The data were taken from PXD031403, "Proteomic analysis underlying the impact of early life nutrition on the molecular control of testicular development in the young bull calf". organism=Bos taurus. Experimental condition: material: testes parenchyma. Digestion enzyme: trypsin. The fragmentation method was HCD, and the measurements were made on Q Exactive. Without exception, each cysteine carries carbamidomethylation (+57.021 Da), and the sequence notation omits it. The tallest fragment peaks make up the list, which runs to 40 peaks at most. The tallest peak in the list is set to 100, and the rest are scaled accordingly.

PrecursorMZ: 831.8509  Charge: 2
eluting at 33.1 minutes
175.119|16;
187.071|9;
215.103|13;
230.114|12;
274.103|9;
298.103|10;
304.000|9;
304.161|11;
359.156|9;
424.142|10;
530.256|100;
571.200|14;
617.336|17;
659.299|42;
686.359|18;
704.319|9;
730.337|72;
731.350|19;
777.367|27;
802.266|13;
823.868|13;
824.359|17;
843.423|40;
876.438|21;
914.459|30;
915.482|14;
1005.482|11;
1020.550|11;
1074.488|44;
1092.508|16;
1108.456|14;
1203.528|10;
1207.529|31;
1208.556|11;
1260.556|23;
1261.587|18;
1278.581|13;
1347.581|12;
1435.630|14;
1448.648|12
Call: EGESGECALAEPEER (prob. 0.99)
PTMs: only the fixed ones; Elemental formula: C65H103N19O30S; Explained intensity: 56%; Backbone bonds with an ion: 12 of 14; Protein's organism: Bos taurus; Residues the ladder does not order: E1-G2, P12-E13
Ion assignments:
175.119|16 <y1>;
187.071|9 <b2>;
215.103|13 <n/a>;
230.114|12 <n/a>;
274.103|9 <internal-GES>;
298.103|10 <b3-H2O>;
304.000|9 <n/a>;
304.161|11 <y2>;
359.156|9 <n/a>;
424.142|10 <n/a>;
530.256|100 <y4>;
571.200|14 <b6-H2O>;
617.336|17 <n/a>;
659.299|42 <y5>;
686.359|18 <n/a>;
704.319|9 <n/a>;
730.337|72 <y6>;
731.350|19 <n/a>;
777.367|27 <n/a>;
802.266|13 <b8-H2O>;
823.868|13 <n/a>;
824.359|17 <n/a>;
843.423|40 <y7>;
876.438|21 <n/a>;
914.459|30 <y8>;
915.482|14 <n/a>;
1005.482|11 <n/a>;
1020.550|11 <n/a>;
1074.488|44 <y9>;
1092.508|16 <n/a>;
1108.456|14 <n/a>;
1203.528|10 <y10>;
1207.529|31 <n/a>;
1208.556|11 <n/a>;
1260.556|23 <y11>;
1261.587|18 <n/a>;
1278.581|13 <n/a>;
1347.581|12 <y12>;
1435.630|14 <n/a>;
1448.648|12 <n/a>